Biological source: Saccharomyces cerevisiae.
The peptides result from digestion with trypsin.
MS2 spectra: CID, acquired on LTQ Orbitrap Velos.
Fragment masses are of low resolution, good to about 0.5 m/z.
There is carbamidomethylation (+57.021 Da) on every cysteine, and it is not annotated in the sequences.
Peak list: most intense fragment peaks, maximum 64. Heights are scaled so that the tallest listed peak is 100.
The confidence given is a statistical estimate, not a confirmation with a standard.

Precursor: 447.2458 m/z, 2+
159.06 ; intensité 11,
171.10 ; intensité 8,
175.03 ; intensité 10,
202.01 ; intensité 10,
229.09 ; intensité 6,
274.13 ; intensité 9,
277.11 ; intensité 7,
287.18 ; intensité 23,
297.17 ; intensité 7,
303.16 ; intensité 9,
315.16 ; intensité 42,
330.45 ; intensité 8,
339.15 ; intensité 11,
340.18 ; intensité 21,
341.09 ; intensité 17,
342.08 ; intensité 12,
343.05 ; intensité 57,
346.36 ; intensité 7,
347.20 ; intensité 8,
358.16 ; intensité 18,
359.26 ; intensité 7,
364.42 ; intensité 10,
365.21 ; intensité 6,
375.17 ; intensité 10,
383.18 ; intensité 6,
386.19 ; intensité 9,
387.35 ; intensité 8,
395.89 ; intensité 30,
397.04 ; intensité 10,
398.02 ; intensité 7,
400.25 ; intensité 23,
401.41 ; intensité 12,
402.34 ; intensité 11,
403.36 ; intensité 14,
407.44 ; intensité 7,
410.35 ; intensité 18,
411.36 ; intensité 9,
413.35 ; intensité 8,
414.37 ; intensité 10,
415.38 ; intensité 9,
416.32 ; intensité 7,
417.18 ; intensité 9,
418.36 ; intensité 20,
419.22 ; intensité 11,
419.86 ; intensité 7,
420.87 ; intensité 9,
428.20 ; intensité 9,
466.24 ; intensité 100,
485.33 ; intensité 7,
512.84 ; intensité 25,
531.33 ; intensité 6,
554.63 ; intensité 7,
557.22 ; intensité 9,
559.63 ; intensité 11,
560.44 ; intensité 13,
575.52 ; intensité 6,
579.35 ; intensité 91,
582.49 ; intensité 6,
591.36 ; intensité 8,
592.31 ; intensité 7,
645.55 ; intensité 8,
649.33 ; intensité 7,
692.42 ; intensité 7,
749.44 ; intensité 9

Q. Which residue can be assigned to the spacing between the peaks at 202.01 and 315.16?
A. The residue mass of leucine or isoleucine (L/I) is 113.08, which matches the gap of 113.15.

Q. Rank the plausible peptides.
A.
1) SGGLIYQR (confidence 0.99)

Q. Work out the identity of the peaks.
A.
175.03 → y1 +R
303.16 → y2 +Q
466.24 → y3 +Y
579.35 → y4 +I
692.42 → y5 +L
749.44 → y6 +G
375.17 → y6^2
202.01 → b3 +SGG
315.16 → b4 +L
428.20 → b5 +I
591.36 → b6 +Y
297.17 → b4-H2O

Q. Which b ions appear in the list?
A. b3, b4, b5 and b6.